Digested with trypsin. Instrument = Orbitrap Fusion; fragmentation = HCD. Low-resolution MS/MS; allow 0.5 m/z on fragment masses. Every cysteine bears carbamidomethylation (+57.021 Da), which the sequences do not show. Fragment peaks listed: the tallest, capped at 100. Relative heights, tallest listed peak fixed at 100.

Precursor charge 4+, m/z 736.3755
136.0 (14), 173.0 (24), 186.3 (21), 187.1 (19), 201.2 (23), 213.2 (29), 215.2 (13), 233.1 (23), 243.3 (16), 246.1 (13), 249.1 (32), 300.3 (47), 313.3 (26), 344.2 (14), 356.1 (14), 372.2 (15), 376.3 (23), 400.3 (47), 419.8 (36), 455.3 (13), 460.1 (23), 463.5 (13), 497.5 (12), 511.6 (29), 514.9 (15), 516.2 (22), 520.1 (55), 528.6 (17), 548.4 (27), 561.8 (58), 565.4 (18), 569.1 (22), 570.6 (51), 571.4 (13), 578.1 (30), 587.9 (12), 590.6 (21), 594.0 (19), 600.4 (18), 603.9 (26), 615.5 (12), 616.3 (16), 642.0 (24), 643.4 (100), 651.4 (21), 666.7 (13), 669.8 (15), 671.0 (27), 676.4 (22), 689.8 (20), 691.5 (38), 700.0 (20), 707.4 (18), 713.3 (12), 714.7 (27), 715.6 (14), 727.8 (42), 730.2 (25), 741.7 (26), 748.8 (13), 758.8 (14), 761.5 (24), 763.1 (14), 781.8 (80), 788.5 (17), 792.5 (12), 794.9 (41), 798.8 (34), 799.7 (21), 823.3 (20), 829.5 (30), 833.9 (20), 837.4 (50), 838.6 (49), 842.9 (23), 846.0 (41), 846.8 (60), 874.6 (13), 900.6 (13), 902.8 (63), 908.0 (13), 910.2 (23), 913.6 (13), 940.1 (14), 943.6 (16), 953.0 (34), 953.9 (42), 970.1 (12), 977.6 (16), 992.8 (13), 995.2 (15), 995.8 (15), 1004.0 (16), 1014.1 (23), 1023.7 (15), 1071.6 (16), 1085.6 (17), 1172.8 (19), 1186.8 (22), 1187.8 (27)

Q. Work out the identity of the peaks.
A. {"y3 +RPK": 400.3, "y5 +AE": 600.4, "y7 +PT": 798.8, "y10 +GET": 1085.6, "y11 +T": 1186.8, "y13++ +LV": 700.0, "y14++ +Y": 781.8, "y15++ +E": 846.0, "y16++ +I": 902.8, "y17++ +T": 953.0, "b6++": 313.3, "b8++ +NV": 419.8, "b10++ +AE": 520.1, "b11++ +T": 570.6, "b13++ +IE": 691.5, "b15++ +YL": 829.5, "y7 isotope": 799.7}

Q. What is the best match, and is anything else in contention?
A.
- IGDHTTNVAETIEYLVTGETPTAERPK - confident

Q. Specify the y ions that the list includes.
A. y3, y5, y7, y10, y11, y13, y14, y15, y16 and y17.

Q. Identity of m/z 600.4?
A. m/z 600.4, ion y5, the last 5 residues (AERPK), charge 1+.